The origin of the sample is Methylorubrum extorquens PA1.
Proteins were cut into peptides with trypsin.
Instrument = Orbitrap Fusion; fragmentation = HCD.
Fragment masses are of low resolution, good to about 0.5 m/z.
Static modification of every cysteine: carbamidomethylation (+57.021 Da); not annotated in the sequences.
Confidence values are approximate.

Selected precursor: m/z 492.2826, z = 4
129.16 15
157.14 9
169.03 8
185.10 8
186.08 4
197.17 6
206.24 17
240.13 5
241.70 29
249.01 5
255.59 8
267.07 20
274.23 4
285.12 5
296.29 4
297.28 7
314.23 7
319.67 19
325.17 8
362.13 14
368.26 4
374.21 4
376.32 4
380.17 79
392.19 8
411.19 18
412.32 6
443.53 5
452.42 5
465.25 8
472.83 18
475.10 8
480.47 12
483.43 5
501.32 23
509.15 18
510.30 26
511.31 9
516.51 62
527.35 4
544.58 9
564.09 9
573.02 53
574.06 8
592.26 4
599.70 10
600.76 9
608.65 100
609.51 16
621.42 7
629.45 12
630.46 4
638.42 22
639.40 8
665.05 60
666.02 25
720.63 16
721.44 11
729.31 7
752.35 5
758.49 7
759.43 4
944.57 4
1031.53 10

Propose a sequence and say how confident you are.
GKGAPVQIALSGEEKPTRK
Assignment confidence: confident, 99%

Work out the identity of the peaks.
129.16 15 y_1-H2O
157.14 9 ?
169.03 8 b_2-NH3
185.10 8 ?
186.08 4 ?
197.17 6 ?
206.24 17 b_5++
240.13 5 ?
241.70 29 ?
249.01 5 ?
255.59 8 b_6++
267.07 20 ?
274.23 4 ?
285.12 5 y_2-H2O
296.29 4 ?
297.28 7 ?
314.23 7 b_4
319.67 19 b_7++
325.17 8 ?
362.13 14 ?
368.26 4 ?
374.21 4 ?
376.32 4 ?
380.17 79 y_6++
392.19 8 ?
411.19 18 b_5
412.32 6 b_5 13C
443.53 5 ?
452.42 5 ?
465.25 8 ?
472.83 18 y_8++
475.10 8 ?
480.47 12 ?
483.43 5 ?
501.32 23 y_4
509.15 18 ?
510.30 26 b_6
511.31 9 b_6 13C
516.51 62 y_9++
527.35 4 ?
544.58 9 ?
564.09 9 ?
573.02 53 y_10++
574.06 8 ?
592.26 4 ?
599.70 10 ?
600.76 9 ?
608.65 100 y_11++
609.51 16 ?
621.42 7 b_7-NH3
629.45 12 y_5
630.46 4 y_5 13C
638.42 22 b_7
639.40 8 b_7 13C
665.05 60 y_12++
666.02 25 ?
720.63 16 ?
721.44 11 ?
729.31 7 ?
752.35 5 ?
758.49 7 y_6
759.43 4 ?
944.57 4 y_8
1031.53 10 y_9

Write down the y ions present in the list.
y4, y5, y6, y8, y9, y10, y11 and y12.